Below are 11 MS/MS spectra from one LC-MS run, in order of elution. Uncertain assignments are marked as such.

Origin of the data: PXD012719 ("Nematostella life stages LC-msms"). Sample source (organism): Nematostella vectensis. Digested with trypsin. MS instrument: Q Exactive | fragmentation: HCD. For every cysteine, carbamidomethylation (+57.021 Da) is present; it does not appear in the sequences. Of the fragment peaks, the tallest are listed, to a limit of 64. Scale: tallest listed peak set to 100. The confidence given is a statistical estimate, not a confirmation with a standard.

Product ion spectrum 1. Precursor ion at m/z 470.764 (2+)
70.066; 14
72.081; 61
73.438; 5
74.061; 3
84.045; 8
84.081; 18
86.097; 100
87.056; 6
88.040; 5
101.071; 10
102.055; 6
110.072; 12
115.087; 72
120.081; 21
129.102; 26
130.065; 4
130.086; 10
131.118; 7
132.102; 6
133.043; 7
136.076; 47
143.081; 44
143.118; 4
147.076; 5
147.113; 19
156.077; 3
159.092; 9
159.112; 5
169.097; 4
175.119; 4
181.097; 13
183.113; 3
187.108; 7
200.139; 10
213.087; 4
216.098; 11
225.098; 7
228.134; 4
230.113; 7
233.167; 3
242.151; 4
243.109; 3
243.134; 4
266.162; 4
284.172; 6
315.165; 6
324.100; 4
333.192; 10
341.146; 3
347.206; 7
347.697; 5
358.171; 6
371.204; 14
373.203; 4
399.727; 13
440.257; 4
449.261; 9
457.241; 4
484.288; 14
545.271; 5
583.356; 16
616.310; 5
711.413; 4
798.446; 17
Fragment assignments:
- 147.113: y1
- 284.172: y2
- 371.204: y3
- 484.288: y4
- 583.356: y5
- 711.413: y6
- 798.446: y7
- 399.727: y7^2
- 143.081: b1
- 230.113: b2
- 358.171: b3
- 457.241: b4
- 129.102: y1-H2O
- 130.086: y1-NH3
- 266.162: y2-H2O
- 347.206: y6-H2O^2
- 347.697: y6-NH3^2
- 341.146: b3-NH3
- 115.087: a1
- 200.139: internal QV-CO
- 216.098: internal SQ
- 225.098: internal SH
- 228.134: internal QV
- 315.165: internal SQV
- 72.081: immonium V
- 84.045: immonium Q-NH3
- 84.081: immonium K-NH3
- 86.097: immonium L/I
- 101.071: immonium Q
- 110.072: immonium H
Top hit: [Carbamyl]-VSQVISHK
Confidence: 85%
Protein match: Peptidase S1 domain-containing protein (NEMVEDRAFT_v1g199428, A7RMT5)

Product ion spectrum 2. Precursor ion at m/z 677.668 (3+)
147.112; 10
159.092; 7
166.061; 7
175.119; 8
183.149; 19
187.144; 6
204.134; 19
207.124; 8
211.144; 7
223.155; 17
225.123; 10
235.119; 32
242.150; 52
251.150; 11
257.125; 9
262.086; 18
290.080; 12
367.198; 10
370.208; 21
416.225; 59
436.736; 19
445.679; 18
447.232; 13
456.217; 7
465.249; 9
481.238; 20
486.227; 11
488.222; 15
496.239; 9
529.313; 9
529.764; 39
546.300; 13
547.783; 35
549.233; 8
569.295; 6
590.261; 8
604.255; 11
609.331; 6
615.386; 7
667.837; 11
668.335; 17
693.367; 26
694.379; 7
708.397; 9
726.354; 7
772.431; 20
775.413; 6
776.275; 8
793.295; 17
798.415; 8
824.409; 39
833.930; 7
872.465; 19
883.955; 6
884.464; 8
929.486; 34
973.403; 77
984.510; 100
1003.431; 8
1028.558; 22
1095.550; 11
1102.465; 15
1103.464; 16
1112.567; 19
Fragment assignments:
- 147.112: y1
- 204.134: y2
- 615.386: y6
- 775.413: y7
- 872.465: y8
- 436.736: y8^2
- 929.486: y9
- 465.249: y9^2
- 1028.558: y10
- 290.080: b2
- 793.295: b6
- 445.679: b7^2
- 1003.431: b8
- 776.275: b6-NH3
- 262.086: a2
- 242.150: internal AIG
- 370.208: internal QAIG
Top hit: CESCKQPIVGPCVQAIGK
Confidence: 99%

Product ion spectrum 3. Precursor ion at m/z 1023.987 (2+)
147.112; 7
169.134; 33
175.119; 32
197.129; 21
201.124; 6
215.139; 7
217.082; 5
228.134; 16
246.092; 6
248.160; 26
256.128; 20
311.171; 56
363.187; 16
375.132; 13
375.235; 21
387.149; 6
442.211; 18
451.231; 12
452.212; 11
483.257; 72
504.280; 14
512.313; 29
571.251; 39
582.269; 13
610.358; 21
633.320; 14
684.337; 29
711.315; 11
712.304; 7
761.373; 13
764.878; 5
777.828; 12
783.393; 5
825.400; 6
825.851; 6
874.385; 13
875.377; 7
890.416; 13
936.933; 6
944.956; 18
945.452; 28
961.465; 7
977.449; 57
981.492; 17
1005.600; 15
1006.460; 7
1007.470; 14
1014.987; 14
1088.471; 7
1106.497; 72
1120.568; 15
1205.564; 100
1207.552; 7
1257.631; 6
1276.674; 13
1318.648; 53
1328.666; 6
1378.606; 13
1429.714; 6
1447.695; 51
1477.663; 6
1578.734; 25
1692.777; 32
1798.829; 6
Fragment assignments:
- 147.112: y1
- 248.160: y2
- 363.187: y3
- 1120.568: y11
- 1257.631: y12
- 1328.666: y13
- 764.878: y15^2
- 217.082: b2
- 1798.829: b18
- 387.149: b4-H2O
- 1014.987: precursor-NH3^2
Top hit: DTSTLAEAHGNAMASLIDTK as its M+1 isotope
Confidence: 75%

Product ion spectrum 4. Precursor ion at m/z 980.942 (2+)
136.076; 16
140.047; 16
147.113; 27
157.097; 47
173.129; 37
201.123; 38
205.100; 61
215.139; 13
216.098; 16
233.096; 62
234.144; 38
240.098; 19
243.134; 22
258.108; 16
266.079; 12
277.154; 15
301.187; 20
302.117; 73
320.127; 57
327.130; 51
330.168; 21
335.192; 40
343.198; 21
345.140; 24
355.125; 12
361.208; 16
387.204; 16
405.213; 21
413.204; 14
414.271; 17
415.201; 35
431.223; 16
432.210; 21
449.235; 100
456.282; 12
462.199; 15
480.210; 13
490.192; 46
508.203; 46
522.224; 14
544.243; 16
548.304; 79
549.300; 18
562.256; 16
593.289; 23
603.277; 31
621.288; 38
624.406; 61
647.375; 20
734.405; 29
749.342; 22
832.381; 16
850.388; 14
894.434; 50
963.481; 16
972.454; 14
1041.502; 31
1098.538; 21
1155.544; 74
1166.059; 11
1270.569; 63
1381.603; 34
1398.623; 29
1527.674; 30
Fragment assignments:
- 147.113: y1
- 234.144: y2
- 335.192: y3
- 449.235: y4
- 548.304: y5
- 647.375: y6
- 734.405: y7
- 894.434: y8
- 1041.502: y9
- 1155.544: y11
- 1270.569: y12
- 1398.623: y13
- 1527.674: y14
- 233.096: b2
- 320.127: b3
- 562.256: b5
- 431.223: y4-H2O
- 432.210: y4-NH3
- 1381.603: y13-NH3
- 302.117: b3-H2O
- 415.201: b4-H2O
- 544.243: b5-H2O
- 205.100: a2
- 173.129: internal SL-CO
- 201.123: internal SL
- 215.139: internal LE-CO
- 216.098: internal NT
- 240.098: internal EQ-H2O
- 243.134: internal LE
- 258.108: internal EQ
- 330.168: internal SLE
Top hit: TMSLEQDGGFCSVVNTSK as its M+1 isotope
Confidence: 99%
Protein match: Uncharacterized protein (NEMVEDRAFT_v1g205348, A7S1H5)

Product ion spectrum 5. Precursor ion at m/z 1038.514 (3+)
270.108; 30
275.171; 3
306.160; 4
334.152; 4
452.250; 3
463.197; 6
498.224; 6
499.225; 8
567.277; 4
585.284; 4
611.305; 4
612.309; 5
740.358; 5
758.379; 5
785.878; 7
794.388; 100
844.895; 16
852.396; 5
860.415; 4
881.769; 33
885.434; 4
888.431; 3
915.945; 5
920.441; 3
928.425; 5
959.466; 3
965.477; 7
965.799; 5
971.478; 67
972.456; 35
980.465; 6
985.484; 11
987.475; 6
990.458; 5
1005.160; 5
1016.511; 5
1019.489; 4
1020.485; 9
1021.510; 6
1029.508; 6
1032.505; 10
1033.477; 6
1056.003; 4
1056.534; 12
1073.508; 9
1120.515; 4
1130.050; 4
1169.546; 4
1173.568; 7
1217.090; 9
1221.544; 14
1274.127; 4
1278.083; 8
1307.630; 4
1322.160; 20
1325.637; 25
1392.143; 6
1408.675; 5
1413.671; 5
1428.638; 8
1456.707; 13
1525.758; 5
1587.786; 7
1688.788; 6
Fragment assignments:
- 985.484: y8
- 1587.786: y13
- 794.388: y13^2
- 915.945: y15^2
- 980.465: y16^2
- 1073.508: y17^2
- 1130.050: y18^2
- 1173.568: y19^2
- 1217.090: y20^2
- 1322.160: y22^2
- 1456.707: y25^2
- 1005.160: y26^3
- 567.277: b6
- 1525.758: b14
- 785.878: y13-NH3^2
- 971.478: y16-H2O^2
- 920.441: b17-NH3^2
- 1056.003: b19-NH3^2
- 1032.505: precursor-NH3^3
- 270.108: internal PGD
Top hit: VTPGDPLSSLWEKDPSFRDHLATCLDR as its M+1 isotope
Confidence: 90%
Protein match: Death domain-containing protein (NEMVEDRAFT_v1g237924, A7RFT1)

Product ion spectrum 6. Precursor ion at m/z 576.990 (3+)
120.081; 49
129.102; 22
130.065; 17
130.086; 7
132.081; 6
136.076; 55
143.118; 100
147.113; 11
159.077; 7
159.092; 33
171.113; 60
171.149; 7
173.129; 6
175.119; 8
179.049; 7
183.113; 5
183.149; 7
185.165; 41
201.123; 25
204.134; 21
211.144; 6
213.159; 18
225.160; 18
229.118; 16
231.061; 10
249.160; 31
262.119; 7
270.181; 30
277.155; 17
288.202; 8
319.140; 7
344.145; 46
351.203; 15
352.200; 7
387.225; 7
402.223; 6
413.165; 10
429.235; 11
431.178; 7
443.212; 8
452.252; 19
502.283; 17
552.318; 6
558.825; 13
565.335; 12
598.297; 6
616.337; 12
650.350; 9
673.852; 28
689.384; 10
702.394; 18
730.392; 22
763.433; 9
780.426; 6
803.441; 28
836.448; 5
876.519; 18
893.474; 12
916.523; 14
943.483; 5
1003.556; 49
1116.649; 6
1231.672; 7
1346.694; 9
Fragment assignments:
- 147.113: y1
- 204.134: y2
- 351.203: y3
- 452.252: y4
- 565.335: y5
- 702.394: y6
- 803.441: y7
- 402.223: y7^2
- 916.523: y8
- 1003.556: y9
- 502.283: y9^2
- 1116.649: y10
- 558.825: y10^2
- 1231.672: y11
- 616.337: y11^2
- 1346.694: y12
- 673.852: y12^2
- 730.392: y13^2
- 171.113: b2
- 270.181: b3
- 129.102: y1-H2O
- 130.086: y1-NH3
- 143.118: a2
- 173.129: internal IS-CO
- 183.113: internal IS-H2O
- 185.165: internal LV-CO
- 201.123: internal IS
- 213.159: internal LV
- 229.118: internal LD
- 231.061: internal DD
- 344.145: internal LDD
- 352.200: internal LTH
- 429.235: internal DISL
- 431.178: internal DDIS
- 443.212: internal VLDD
- 120.081: immonium F
Top hit: GLVLDDISLTHLTFGK
Confidence: 99%
Protein match: Prohibitin (NEMVEDRAFT_v1g177481, A7RG85)

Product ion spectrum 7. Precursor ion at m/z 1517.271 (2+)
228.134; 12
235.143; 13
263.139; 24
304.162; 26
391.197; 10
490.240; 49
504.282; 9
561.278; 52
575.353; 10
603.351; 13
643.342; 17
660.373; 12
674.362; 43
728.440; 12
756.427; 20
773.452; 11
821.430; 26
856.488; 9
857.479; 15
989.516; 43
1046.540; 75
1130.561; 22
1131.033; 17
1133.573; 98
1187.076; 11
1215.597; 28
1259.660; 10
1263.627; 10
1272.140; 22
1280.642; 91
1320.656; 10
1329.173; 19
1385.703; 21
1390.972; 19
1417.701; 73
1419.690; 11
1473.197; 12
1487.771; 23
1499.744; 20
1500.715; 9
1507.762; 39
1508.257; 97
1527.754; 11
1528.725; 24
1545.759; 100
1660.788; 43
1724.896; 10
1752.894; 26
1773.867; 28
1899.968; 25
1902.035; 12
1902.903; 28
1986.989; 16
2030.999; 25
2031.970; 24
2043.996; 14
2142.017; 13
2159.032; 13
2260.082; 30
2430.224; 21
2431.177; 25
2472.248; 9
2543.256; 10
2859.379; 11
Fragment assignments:
- 304.162: y2
- 490.240: y3
- 561.278: y4
- 674.362: y5
- 821.430: y6
- 989.516: y8
- 1046.540: y9
- 1133.573: y10
- 1280.642: y11
- 1417.701: y12
- 1545.759: y13
- 1660.788: y14
- 1773.867: y15
- 1902.903: y16
- 2159.032: y18
- 2260.082: y19
- 1187.076: y20^2
- 1215.597: y21^2
- 1329.173: y23^2
- 1385.703: y24^2
- 263.139: b2
- 603.351: b5
- 660.373: b6
- 773.452: b7
- 1259.660: b11
- 1487.771: b13
- 1752.894: b15
- 1899.968: b16
- 1986.989: b17
- 2043.996: b18
- 2472.248: b22
- 1272.140: b23^2
- 1263.627: y11-NH3
- 1527.754: y13-H2O
- 1528.725: y13-NH3
- 2142.017: y18-NH3
- 1320.656: y23-NH3^2
- 643.342: b6-NH3
- 756.427: b7-NH3
- 856.488: b8-H2O
- 857.479: b8-NH3
- 235.143: a2
- 575.353: a5
- 1724.896: a15
- 1507.762: precursor-H2O^2
- 1508.257: precursor-NH3^2
- 228.134: internal LN
- 391.197: internal YLN
- 504.282: internal YLNL
Top hit: VYLNLGLTQQELDQHFSGPAFLAWER as its M+1 isotope
Confidence: 99%
Protein match: Alpha-N-acetylglucosaminidase (NEMVEDRAFT_v1g89359, A7RQ06)

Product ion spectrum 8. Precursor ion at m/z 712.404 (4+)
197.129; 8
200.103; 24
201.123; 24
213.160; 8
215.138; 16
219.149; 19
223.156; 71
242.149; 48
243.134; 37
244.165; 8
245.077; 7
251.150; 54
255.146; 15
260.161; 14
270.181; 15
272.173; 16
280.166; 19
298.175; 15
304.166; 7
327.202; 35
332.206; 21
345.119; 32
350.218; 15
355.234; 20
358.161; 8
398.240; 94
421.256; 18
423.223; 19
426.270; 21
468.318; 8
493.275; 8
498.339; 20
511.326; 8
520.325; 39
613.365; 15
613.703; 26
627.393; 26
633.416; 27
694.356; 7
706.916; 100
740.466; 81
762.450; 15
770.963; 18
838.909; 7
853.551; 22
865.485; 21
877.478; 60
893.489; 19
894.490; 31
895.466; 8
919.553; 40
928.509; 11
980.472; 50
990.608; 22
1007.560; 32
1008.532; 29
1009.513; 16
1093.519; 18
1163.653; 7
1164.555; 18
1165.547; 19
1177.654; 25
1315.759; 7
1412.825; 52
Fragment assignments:
- 272.173: y2
- 498.339: y4
- 740.466: y6
- 853.551: y7
- 990.608: y8
- 1315.759: y11
- 1412.825: y12
- 706.916: y12^2
- 770.963: y13^2
- 919.553: y16^2
- 613.365: y16^3
- 1163.653: y20^2
- 251.150: b2
- 350.218: b3
- 421.256: b4
- 520.325: b5
- 633.416: b6
- 762.450: b7
- 877.478: b8
- 928.509: b17^2
- 255.146: y2-NH3
- 332.206: b3-H2O
- 223.156: a2
- 201.123: internal SL
- 213.160: internal IV
- 215.138: internal LE-CO
- 243.134: internal LE
- 245.077: internal ED
- 270.181: internal VAV
- 280.166: internal PSL-H2O
- 298.175: internal PSL
- 358.161: internal LED
- 423.223: internal PPLD
- 426.270: internal PSLK
- 493.275: internal HILE
- 613.703: y16^3 M+1
Top hit: HIVAVLEDMPSLKPPLDHILELLPR as its M+1 isotope
Confidence: 99%

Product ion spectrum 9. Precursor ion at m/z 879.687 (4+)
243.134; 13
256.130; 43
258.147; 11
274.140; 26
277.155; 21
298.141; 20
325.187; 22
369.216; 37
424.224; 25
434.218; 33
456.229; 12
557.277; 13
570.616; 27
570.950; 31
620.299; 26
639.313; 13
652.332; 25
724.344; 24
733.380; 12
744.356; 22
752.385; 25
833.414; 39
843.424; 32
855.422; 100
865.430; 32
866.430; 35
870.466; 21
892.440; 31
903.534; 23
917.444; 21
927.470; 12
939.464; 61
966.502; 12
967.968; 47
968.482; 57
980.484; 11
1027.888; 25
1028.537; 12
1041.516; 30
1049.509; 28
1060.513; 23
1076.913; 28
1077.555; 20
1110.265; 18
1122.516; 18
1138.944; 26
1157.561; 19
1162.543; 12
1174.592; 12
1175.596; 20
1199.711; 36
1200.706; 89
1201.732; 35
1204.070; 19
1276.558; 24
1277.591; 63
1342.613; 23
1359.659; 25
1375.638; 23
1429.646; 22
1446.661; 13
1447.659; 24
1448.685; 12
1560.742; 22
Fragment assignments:
- 456.229: y4
- 557.277: y5
- 927.470: y8
- 1041.516: y9
- 855.422: y16^2
- 570.616: y16^3
- 939.464: y18^2
- 967.968: y19^2
- 1049.509: y20^2
- 833.414: y24^3
- 870.466: b8
- 1175.596: b11
- 733.380: y14-H2O^2
- 424.224: b4-H2O
- 1157.561: b11-H2O
- 298.141: internal APE
- 570.950: y16^3 M+1
Top hit: KDPTISEVFASLEYGPAPEASNAVNAWLTSHGR as its M+1 isotope
Confidence: 90%
Protein match: Aldehyde dehydrogenase domain-containing protein (NEMVEDRAFT_v1g235302, A7SDD6)

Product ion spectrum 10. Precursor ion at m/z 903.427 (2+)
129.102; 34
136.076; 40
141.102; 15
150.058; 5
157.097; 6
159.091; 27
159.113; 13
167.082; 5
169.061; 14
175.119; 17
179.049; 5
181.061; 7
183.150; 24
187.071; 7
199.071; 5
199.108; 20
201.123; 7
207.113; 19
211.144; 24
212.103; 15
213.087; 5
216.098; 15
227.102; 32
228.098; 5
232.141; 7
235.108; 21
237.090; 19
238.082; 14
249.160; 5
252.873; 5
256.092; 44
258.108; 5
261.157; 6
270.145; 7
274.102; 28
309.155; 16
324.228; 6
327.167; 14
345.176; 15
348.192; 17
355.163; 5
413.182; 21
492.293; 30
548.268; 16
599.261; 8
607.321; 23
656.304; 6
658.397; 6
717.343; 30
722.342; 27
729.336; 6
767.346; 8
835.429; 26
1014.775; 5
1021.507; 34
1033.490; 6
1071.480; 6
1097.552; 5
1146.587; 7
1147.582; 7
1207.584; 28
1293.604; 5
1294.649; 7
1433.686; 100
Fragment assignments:
- 175.119: y1
- 232.141: y2
- 492.293: y4
- 607.321: y5
- 722.342: y6
- 835.429: y7
- 1021.507: y8
- 1207.584: y9
- 1433.686: y11
- 717.343: y11^2
- 187.071: b2
- 274.102: b3
- 599.261: b6
- 169.061: b2-H2O
- 256.092: b3-H2O
- 355.163: b4-H2O
- 767.346: b7-H2O
- 199.108: internal PE-CO
- 227.102: internal PE
- 261.157: internal FI
- 413.182: internal PEW
- 159.091: immonium W
Top hit: EGSVPEWWIDDFIGR
Confidence: 99%
Protein match: FZ domain-containing protein (NEMVEDRAFT_v1g246995, A7SRT2)

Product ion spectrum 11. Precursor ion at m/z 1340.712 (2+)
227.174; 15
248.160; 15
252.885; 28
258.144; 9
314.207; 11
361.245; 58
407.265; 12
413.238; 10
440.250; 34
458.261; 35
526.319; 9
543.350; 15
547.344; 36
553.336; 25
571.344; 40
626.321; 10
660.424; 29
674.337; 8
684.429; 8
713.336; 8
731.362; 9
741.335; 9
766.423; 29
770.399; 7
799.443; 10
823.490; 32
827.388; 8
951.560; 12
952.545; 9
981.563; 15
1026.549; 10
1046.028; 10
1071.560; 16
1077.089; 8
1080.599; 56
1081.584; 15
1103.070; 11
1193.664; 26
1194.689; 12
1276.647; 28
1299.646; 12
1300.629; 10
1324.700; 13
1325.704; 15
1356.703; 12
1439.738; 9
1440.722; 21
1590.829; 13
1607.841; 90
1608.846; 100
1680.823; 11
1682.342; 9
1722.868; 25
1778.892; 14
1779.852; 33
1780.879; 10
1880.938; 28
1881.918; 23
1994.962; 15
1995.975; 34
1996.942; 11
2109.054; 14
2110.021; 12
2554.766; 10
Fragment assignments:
- 248.160: y2
- 361.245: y3
- 547.344: y5
- 660.424: y6
- 823.490: y7
- 951.560: y8
- 1080.599: y9
- 1193.664: y10
- 1324.700: y11
- 1439.738: y12
- 1607.841: y14
- 1778.892: y16
- 1994.962: y18
- 227.174: b2
- 314.207: b3
- 458.261: b5
- 571.344: b6
- 684.429: b7
- 799.443: b8
- 1071.560: b11
- 1590.829: y14-NH3
- 1046.028: y19-NH3^2
- 440.250: b5-H2O
- 553.336: b6-H2O
- 543.350: a6
- 258.144: internal SGL
- 1325.704: y11 M+1
- 1608.846: y14 M+1
- 1995.975: y18 M+1
Top hit: LLSSGLLDTGNPADMLEQYLSVLTK as its M+2 isotope
Confidence: 95%
Protein match: UDENN domain-containing protein (NEMVEDRAFT_v1g187863, A7SBG2)